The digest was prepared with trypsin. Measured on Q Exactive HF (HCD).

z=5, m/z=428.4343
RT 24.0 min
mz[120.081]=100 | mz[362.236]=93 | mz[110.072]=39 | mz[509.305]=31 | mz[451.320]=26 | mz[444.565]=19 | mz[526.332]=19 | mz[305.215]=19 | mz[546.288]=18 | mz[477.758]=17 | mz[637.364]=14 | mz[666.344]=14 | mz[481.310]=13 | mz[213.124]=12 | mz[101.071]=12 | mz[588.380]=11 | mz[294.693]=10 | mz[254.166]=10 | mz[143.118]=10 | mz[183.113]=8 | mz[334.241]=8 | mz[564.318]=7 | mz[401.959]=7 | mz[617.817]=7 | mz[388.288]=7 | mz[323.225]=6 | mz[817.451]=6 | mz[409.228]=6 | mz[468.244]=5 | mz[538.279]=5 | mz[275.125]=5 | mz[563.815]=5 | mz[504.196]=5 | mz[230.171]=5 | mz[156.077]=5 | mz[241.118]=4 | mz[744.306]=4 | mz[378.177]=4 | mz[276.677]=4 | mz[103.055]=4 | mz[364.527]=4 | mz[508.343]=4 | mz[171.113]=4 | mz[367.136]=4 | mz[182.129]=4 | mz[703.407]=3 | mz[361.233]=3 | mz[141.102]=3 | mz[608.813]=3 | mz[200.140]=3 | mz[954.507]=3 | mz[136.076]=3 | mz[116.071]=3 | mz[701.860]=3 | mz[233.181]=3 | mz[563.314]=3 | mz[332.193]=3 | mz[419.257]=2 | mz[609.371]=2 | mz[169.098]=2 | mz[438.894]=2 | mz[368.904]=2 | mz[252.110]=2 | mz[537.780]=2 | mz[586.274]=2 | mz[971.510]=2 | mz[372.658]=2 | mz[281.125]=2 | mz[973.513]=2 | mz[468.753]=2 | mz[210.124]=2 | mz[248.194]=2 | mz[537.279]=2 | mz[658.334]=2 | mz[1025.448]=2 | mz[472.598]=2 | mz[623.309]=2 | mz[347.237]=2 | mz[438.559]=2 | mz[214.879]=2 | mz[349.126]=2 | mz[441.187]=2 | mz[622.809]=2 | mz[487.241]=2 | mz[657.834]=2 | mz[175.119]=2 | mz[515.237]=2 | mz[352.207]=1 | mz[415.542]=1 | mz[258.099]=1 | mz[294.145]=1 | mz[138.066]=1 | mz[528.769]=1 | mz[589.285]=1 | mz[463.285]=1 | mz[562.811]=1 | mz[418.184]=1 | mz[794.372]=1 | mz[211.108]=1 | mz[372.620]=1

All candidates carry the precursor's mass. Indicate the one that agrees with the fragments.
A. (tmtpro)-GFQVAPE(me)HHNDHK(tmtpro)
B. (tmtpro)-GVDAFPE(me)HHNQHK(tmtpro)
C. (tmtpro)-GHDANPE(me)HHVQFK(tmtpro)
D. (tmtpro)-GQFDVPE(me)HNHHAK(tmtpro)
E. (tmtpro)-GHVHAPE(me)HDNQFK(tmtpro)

Option A: (tmtpro)-GFQVAPE(me)HHNDHK(tmtpro). The matched b and y ions number 19 for A, 4 for B, 2 for C, 3 for D and 2 for E.

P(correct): 0.90
Peak labels: imm Q 101.07, imm H 110.07, imm F 120.08, int. AP-CO 141.10, int. VA-CO 143.12, int. AP 169.10, int. VA 171.11, int. PE(me)-CO 213.12, int. PE(me) 241.12, int. HN 252.11, int. HH 275.13, int. E(me)H 281.13, y2++ 294.69, whole tag 305.22, a1+ 334.24, y3++ 352.21, b1+ 362.24, y6+++ 364.53, int. HND 367.14, int. PE(me)H 378.18, y4++ 409.23, int. E(me)HH 418.18, y8+++ 444.57, y1+ 451.32, y9+++ 468.24, y5-H2O++ 468.75, y5++ 477.76, a2+ 481.31, int. HHND 504.20, b2+ 509.31, int. PE(me)HH 515.24, y6-H2O++ 537.28, y6-H2O++ 13C 537.78, y6++ 546.29, y2+ 588.38, y7-H2O++ 608.81, a3+ 609.37, y7++ 617.82, b3+ 637.36, y8-NH3++ 657.83, y8-NH3++ 13C 658.33, y8++ 666.34, y9++ 701.86, y3+ 703.41, int. PE(me)HHND 744.31, y4+ 817.45, y5+ 954.51